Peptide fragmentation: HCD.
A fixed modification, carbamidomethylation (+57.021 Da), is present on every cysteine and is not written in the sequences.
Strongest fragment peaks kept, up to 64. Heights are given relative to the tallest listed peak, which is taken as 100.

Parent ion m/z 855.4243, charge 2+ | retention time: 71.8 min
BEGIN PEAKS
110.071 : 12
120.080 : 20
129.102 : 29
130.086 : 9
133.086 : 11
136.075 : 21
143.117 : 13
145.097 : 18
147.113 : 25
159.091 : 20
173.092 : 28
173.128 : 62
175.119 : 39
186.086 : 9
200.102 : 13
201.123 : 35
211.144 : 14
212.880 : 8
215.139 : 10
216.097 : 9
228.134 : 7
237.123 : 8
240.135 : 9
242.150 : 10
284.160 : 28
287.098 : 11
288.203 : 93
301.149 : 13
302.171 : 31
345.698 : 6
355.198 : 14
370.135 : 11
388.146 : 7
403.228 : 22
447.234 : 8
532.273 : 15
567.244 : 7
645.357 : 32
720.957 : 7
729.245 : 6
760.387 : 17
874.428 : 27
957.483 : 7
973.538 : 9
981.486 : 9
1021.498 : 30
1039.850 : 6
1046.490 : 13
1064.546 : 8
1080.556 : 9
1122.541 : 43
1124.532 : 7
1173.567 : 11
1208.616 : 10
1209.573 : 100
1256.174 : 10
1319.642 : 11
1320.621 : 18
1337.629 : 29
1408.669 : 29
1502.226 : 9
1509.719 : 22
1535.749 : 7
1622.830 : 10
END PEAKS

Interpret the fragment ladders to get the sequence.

Precursor (2+) at m/z 855.4243: neutral mass 1708.834 Da.

We read the y series from the C-terminus, starting from water plus a proton (19.018):
y1 175.119: +156.101 = R
y2 288.203: +113.084 = L/I
y3 403.228: +115.025 = D
y4 532.273: +129.045 = a mass that would fit E
y5 645.357: +113.084 = L/I
y6 760.387: +115.030 = D
y7 874.428: +114.041 = N
y8 1021.498: +147.070 = F
y9 1122.541: +101.043 = T
y10 1209.573: +87.032 = S
y11 1337.629: +128.056 = Q
y12 1408.669: +71.040 = A
y13 1509.719: +101.050 = T
Mass difference, last y ion to MH+: 200.12 = possibly L/I + S, or T + V (order not shown)

The b-ion series, read from the N-terminus, with a start of 1.007 (one proton):
b2 201.123: +200.116 = possibly L/I + S, or T + V (order not shown)
b3 302.171: +101.048 = T

What the steps support is [200.116 Da]TAQSTFNDL[129.045 Da]DLR; they leave the rest open. I and L are not distinguished.

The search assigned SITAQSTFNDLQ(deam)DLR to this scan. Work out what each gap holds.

The gap of 200.116 is SI, calculated 200.116.
The gap of 129.045 is Q(deam), calculated 129.043.
The peptide's calculated mass is 1708.827 Da.

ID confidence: near certain
Matched peaks: 120.08 is F immonium, 145.10 is int. TA-CO, 173.09 is int. TA, 173.13 is a2, 175.12 is y1, 200.10 is int. AQ, 201.12 is b2, 215.14 is int. IT, 216.10 is int. QS, 284.16 is b3-H2O, 288.20 is y2, 301.15 is int. TAQ, 302.17 is b3, 355.20 is b4-H2O, 403.23 is y3, 532.27 is y4, 645.36 is y5, 760.39 is y6, 874.43 is y7, 1021.50 is y8, 1122.54 is y9, 1209.57 is y10, 1320.62 is y11-NH3, 1337.63 is y11, 1408.67 is y12, 1509.72 is y13